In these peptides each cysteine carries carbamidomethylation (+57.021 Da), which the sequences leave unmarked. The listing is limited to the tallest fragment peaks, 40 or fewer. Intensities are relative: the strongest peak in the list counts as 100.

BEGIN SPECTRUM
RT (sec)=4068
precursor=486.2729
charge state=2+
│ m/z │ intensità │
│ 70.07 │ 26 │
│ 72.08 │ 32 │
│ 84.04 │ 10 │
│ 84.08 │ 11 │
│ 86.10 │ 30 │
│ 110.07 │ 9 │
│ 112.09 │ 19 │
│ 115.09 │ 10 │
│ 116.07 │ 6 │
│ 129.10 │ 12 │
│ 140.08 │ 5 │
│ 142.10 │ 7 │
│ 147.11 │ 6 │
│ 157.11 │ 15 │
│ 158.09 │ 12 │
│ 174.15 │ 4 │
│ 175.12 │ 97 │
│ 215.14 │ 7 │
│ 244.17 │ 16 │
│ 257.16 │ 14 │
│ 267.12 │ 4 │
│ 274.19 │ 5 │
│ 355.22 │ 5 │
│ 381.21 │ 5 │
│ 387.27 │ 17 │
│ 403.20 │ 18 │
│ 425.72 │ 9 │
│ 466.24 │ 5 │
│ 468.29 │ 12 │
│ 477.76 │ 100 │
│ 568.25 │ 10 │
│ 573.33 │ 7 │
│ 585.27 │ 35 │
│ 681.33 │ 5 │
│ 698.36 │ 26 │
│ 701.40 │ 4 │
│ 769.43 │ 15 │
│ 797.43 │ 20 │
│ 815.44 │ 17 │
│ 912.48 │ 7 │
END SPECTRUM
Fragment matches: 72.08 is immonium V | 84.04 is immonium E-H2O | 86.10 is immonium L/I | 112.09 is immonium R-NH3 | 157.11 is y1-H2O | 158.09 is y1-NH3 | 175.12 is y1 | 257.16 is y2-NH3 | 274.19 is y2 | 387.27 is y3 | 477.76 is precursor-NH3²⁺ | 568.25 is b5-NH3 | 573.33 is y5 | 585.27 is b5 | 681.33 is b6-NH3 | 698.36 is b6 | 701.40 is y6 | 769.43 is a7 | 797.43 is b7 | 815.44 is y7
Best candidate: RNQGEIVR
Match confidence: 99%
Formula: C39H70N16O13
Precursor error: +0.4 ppm
Cleavages seen: 6 of 7
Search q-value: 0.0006
Source protein: Polyphosphate kinase (ppk, O25654)
Taxon: Helicobacter pylori
Measured neutral mass: 970.531 Da
Stretches of unproven order: G4-E5

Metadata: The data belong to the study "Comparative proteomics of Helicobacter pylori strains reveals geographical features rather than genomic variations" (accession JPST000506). The enzyme used for digestion was trypsin.